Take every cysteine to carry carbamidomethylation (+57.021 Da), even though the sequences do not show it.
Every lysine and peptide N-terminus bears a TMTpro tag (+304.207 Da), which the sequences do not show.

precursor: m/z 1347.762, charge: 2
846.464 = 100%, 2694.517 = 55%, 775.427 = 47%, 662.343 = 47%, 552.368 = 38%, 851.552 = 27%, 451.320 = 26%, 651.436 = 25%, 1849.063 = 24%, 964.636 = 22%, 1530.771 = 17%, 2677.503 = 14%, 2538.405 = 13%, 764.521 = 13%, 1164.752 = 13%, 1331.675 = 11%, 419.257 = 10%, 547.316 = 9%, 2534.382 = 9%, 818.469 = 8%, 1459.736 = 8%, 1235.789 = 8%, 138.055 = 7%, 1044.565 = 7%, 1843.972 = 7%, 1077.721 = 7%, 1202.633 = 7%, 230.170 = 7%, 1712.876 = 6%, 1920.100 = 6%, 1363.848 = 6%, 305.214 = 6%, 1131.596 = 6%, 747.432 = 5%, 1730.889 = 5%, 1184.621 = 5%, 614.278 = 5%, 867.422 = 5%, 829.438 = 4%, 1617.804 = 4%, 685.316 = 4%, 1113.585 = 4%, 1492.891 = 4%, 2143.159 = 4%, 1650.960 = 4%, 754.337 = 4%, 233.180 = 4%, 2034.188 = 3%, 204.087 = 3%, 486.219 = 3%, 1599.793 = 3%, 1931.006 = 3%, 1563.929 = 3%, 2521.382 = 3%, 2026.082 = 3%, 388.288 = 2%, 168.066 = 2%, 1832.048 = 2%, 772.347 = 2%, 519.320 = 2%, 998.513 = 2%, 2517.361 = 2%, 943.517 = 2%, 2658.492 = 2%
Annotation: 846.464 b(5), 2694.517 prec, 775.427 b(4), 662.343 b(3), 552.368 y(2), 851.552 y(5), 451.320 y(1), 651.436 y(3), 1849.063 y(15), 964.636 y(6), 1530.771 b(12), 764.521 y(4), 1164.752 y(8), 1331.675 b(10), 419.257 b(1), 547.316 b(2), 818.469 a(5), 1459.736 b(11), 1235.789 y(9), 1044.565 b(7), 1843.972 b(15), 1077.721 y(7), 1202.633 b(9), 1712.876 b(14)-H2O, 1920.100 y(16), 1363.848 y(10), 305.214 intact tag, 1131.596 b(8), 747.432 a(4), 1730.889 b(14), 1184.621 b(9)-H2O, 614.278 int PTSAEQ, 829.438 b(5)-NH3, 1617.804 b(13), 1113.585 b(8)-H2O, 1492.891 y(11), 2143.159 b(18), 1650.960 y(13), 486.219 int PTSAE, 1599.793 b(13)-H2O, 1931.006 b(16), 1563.929 y(12), 2026.082 b(17)-H2O, 1832.048 y(15)-NH3, 519.320 a(2), 943.517 b(6)
First choice: NQDLAPTSAEQASILSLVTK [99%]
Chemical formula: C105[13C]14H202N26[15N]4O39
Calculated mass: 2693.5097 Da
Matched intensity: 88%
Bonds covered: 19 of 19
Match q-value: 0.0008
Species: Python bivittatus
Precursor neutral mass: 2693.509 Da

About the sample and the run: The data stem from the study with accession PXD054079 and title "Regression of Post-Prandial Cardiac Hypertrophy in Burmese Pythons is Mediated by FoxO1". The sample was taken from Python bivittatus. Sample conditions: material: heart ventricle tissue; mixed: pooled feeding timepoints (TMT multiplex). Peptides were produced with trypsin as the protease. For these measurements the instrument was Q Exactive HF-X. Where isotope peaks gave a fragment's charge, it was converted to its singly charged m/z.